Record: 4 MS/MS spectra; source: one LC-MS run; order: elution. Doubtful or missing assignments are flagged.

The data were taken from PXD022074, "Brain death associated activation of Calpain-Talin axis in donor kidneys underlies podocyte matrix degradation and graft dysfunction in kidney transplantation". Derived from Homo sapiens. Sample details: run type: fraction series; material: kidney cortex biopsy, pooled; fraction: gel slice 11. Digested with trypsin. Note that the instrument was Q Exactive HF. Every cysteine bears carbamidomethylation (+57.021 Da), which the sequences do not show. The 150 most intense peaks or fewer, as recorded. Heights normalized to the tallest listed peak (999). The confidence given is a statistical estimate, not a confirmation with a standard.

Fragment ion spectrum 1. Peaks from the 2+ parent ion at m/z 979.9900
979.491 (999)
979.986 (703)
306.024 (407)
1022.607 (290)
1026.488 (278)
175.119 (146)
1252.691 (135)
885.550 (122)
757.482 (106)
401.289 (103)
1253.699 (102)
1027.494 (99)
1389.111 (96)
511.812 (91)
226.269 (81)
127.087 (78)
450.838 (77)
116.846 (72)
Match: AMDDSSVTEHQKVELLR at M+1 (confidence 0.90)
From protein: Carnitine O-acetyltransferase (CRAT, P43155) | Protein positions: 481-497
Interpreted peaks: [(175.119, "y1"), (401.289, "y3"), (757.482, "y6"), (885.550, "y7"), (1022.607, "y8"), (511.812, "y8 2+"), (1252.691, "y10"), (1253.699, "y10 13C")]

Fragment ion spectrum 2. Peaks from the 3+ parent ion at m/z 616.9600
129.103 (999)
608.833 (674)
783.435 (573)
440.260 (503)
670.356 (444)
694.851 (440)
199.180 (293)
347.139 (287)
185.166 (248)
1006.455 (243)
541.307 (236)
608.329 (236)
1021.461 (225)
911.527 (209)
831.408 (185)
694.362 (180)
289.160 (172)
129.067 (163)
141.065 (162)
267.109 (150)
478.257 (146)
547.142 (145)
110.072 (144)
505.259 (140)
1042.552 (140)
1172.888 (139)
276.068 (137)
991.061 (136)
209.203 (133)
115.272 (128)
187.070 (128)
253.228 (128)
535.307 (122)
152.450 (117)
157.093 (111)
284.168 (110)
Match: QCCDEIMKIETPAPR at M+1 (confidence 0.90)
From protein: Rhotekin (RTKN, Q9BST9) | Protein positions: 423-437
Interpreted peaks: [(440.260, "y4"), (541.307, "y5"), (670.356, "y6"), (783.435, "y7"), (911.527, "y8")]

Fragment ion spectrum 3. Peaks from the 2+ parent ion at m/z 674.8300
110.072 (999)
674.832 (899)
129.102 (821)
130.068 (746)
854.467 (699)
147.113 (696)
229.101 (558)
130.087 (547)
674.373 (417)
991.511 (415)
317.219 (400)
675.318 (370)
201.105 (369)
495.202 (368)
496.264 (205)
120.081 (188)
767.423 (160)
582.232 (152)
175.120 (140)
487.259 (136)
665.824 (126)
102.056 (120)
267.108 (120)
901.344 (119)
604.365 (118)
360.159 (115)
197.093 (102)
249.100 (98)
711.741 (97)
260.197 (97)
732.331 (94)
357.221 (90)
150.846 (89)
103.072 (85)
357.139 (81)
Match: [Delta:H(2)C(2)]-MAEHSYSSLGLK (confidence 0.90)
Interpreted peaks: [(147.113, "y1"), (260.197, "y2"), (317.219, "y3"), (604.365, "y6"), (767.423, "y7"), (854.467, "y8"), (991.511, "y9"), (496.264, "y9 2+"), (229.101, "b2"), (495.202, "b4"), (582.232, "b5"), (129.102, "y1-H2O"), (130.087, "y1-NH3"), (487.259, "y9-H2O 2+"), (901.344, "b8-H2O"), (130.068, "a1"), (201.105, "a2"), (665.824, "parent-H2O 2+"), (674.832, "parent 2+"), (249.100, "internal EH-H2O"), (267.108, "internal EH"), (102.056, "imm(E)"), (110.072, "imm(H)")]

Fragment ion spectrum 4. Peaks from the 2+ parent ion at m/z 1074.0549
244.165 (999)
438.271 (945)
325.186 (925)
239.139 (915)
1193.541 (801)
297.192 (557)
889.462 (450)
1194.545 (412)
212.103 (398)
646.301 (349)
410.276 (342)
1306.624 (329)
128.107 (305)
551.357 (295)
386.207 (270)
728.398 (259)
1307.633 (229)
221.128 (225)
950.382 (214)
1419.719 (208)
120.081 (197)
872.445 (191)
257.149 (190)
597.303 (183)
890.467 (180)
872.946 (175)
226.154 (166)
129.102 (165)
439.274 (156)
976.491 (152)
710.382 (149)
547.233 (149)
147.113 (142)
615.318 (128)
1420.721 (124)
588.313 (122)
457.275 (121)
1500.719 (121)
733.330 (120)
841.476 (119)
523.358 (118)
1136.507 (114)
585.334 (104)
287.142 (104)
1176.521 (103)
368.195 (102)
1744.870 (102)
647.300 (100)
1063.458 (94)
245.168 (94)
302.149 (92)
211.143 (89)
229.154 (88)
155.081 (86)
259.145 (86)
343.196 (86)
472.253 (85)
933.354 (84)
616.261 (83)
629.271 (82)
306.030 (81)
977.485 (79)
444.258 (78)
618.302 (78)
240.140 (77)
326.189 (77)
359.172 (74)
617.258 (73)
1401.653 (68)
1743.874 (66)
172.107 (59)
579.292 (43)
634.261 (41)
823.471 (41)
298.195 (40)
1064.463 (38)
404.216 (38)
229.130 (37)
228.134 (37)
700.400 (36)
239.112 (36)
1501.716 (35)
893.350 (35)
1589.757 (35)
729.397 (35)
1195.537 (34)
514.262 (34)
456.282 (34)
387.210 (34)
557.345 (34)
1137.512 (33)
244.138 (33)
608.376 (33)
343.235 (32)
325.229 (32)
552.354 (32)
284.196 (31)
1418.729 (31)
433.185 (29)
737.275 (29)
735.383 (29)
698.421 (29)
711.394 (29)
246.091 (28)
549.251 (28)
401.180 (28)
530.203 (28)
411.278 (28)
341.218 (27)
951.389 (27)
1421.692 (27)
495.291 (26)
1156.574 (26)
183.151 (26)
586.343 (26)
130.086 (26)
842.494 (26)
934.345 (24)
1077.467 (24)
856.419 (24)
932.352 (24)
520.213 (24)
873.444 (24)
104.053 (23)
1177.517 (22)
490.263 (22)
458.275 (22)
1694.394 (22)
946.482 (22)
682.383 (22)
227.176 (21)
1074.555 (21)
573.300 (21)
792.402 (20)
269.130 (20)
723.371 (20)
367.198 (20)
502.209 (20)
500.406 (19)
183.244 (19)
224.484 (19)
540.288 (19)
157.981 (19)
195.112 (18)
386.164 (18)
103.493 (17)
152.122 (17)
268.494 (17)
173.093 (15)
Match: [Acetyl]-LTFPGGLLIGCSPGFMNVPK (confidence 0.75)
Interpreted peaks: [(147.113, "y1"), (244.165, "y2"), (343.235, "y3"), (457.275, "y4"), (588.313, "y5"), (735.383, "y6"), (792.402, "y7"), (889.462, "y8"), (976.491, "y9"), (1136.507, "y10"), (1193.541, "y11"), (1306.624, "y12"), (1419.719, "y13"), (1743.874, "y17"), (872.445, "y17 2+"), (257.149, "b2"), (404.216, "b3"), (615.318, "b6"), (728.398, "b7"), (841.476, "b8"), (129.102, "y1-H2O"), (130.086, "y1-NH3"), (226.154, "y2-H2O"), (1176.521, "y11-NH3"), (239.139, "b2-H2O"), (386.207, "b3-H2O"), (540.288, "b5-H2O"), (597.303, "b6-H2O"), (710.382, "b7-H2O"), (823.471, "b8-H2O"), (128.107, "a1"), (229.154, "a2"), (700.400, "a7"), (155.081, "internal PG"), (212.103, "internal PGG"), (227.176, "internal LL"), (228.134, "internal GGL"), (246.091, "internal MN"), (284.196, "internal GLL"), (302.149, "internal FPG"), (325.186, "internal PGGL"), (341.218, "internal GGLL"), (359.172, "internal FPGG"), (438.271, "internal PGGLL"), (547.233, "internal PGFMN"), (551.357, "internal PGGLLI"), (646.301, "internal PGFMNV"), (104.053, "imm(M)"), (120.081, "imm(F)"), (240.140, "b2-H2O 13C"), (245.168, "y2 13C"), (326.189, "internal PGGL 13C"), (387.210, "b3-H2O 13C"), (439.274, "internal PGGLL 13C"), (458.275, "y4 13C"), (647.300, "internal PGFMNV 13C"), (729.397, "b7 13C"), (872.946, "y17 2+ 13C"), (873.444, "y17 2+ 13C2"), (890.467, "y8 13C"), (977.485, "y9 13C"), (1137.512, "y10 13C"), (1177.517, "y11-NH3 13C"), (1194.545, "y11 13C"), (1307.633, "y12 13C"), (1420.721, "y13 13C"), (1744.870, "y17 13C")]